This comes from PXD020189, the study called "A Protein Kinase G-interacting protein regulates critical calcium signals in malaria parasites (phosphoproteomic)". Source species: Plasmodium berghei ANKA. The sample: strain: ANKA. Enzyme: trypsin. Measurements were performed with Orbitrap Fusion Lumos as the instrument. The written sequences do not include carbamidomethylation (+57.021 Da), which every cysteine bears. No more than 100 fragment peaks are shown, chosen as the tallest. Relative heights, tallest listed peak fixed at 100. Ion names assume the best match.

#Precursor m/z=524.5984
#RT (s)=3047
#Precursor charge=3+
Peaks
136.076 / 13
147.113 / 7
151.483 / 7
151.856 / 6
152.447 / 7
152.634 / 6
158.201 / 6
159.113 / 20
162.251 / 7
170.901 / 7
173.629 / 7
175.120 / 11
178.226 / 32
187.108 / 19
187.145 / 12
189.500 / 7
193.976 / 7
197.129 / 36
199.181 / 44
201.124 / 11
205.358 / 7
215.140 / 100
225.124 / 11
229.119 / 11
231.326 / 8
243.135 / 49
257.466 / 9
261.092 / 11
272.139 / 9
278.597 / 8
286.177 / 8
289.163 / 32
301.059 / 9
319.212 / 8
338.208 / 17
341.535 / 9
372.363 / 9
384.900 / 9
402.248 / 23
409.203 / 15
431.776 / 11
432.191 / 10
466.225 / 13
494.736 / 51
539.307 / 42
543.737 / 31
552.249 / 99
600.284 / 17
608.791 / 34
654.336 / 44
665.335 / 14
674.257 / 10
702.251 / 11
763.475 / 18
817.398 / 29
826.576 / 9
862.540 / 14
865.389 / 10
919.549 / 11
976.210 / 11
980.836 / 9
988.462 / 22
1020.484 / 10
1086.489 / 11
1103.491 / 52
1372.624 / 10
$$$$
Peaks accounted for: 175.120 -> y1 | 289.163 -> y2 | 402.248 -> y3 | 539.307 -> y4 | 654.336 -> y5 | 817.398 -> y6 | 409.203 -> y6^2 | 466.225 -> y7^2 | 988.462 -> y8 | 494.736 -> y8^2 | 1103.491 -> y9 | 552.249 -> y9^2 | 608.791 -> y10^2 | 665.335 -> y11^2 | 243.135 -> b2 | 272.139 -> y2-17 | 543.737 -> y9-17^2 | 600.284 -> y10-17^2 | 225.124 -> b2-18 | 338.208 -> b3-18 | 215.140 -> a2 | 201.124 -> internal ID-28 | 229.119 -> internal ID | 136.076 -> immonium Y
ID: ELLIDGNYDHINR (confident, 99%)
Modified residues: none
Chemical formula: C68H106N20O23
Share of listed intensity explained: 61%
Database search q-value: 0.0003
Order not fixed by the main ion series: E1-L2